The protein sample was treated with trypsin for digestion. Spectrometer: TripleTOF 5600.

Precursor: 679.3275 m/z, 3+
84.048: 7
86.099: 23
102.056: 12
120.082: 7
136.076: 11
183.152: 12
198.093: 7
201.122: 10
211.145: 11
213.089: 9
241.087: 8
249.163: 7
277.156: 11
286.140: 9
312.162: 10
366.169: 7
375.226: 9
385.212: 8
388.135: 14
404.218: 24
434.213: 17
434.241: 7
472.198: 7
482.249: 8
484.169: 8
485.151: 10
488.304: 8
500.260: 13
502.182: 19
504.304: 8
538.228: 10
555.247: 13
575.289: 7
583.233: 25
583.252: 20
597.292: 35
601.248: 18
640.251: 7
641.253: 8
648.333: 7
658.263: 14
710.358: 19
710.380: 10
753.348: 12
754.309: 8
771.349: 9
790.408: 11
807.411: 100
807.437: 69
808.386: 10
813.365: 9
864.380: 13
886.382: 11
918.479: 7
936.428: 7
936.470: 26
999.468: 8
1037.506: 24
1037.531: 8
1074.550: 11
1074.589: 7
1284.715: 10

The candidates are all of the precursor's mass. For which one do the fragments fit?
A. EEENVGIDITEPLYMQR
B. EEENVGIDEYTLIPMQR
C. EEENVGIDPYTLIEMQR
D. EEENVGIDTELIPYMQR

EEENVGIDITEPLYMQR (A). Matched ions (b and y): 14 for A, 7 for B, 7 for C and 10 for D.

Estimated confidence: 0.99
Ions assigned:
mz,ion
434.213,y3
597.292,y4
710.358,y5
807.411,y6
404.218,y6^2
936.470,y7
1037.506,y8
388.135,b3
502.182,b4
601.248,b5
658.263,b6
771.349,b7
886.382,b8
999.468,b9
484.169,b4-H2O
485.151,b4-NH3
583.233,b5-H2O
640.251,b6-H2O
641.253,b6-NH3
753.348,b7-H2O
102.056,a1
211.145,internal PL
277.156,internal LY
286.140,internal GID
385.212,internal VGID
86.099,immonium L/I
136.076,immonium Y